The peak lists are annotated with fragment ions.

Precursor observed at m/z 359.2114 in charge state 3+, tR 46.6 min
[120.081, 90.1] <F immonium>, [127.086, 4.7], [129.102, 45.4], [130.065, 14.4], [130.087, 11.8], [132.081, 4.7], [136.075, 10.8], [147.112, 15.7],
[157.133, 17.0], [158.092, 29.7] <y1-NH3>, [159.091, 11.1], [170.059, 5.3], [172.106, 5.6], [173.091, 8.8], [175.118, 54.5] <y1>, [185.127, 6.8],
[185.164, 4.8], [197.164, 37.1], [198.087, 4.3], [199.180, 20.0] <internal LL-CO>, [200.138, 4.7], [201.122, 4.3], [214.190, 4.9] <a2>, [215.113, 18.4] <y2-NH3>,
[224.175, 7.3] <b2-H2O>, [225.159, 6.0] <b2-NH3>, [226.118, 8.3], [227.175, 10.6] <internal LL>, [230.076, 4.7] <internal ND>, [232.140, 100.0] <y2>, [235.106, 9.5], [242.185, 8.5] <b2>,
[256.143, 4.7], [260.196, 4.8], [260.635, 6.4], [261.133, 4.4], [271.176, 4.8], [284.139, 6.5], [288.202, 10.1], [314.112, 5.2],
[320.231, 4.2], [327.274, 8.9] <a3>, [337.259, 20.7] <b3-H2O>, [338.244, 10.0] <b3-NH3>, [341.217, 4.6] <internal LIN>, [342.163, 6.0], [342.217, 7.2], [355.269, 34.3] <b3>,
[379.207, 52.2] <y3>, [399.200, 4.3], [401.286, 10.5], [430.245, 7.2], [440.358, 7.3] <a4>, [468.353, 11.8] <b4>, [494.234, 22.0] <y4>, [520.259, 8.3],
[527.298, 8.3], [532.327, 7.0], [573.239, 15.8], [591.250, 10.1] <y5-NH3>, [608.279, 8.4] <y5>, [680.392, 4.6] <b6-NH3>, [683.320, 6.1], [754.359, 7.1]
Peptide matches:
  KLLINDFGR, probability 0.99
Molecular formula: C49H82N14O13
Theoretical neutral mass: 1074.6186 Da
Precursor error: -5.8 ppm
Backbone bonds with an ion: 7 of 8
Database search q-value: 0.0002
From protein: Histone RNA hairpin-binding protein (Slbp, P97440)
Residues: 98-106
Order taken from the database: K1-L2

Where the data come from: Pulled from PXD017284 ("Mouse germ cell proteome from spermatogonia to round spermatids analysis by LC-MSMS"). The sample originates from Mus musculus. Experimental condition: material: male germ cells; fraction: fraction 5. The digest was prepared with trypsin. The instrument was Q Exactive HF, and the fragmentation method was HCD.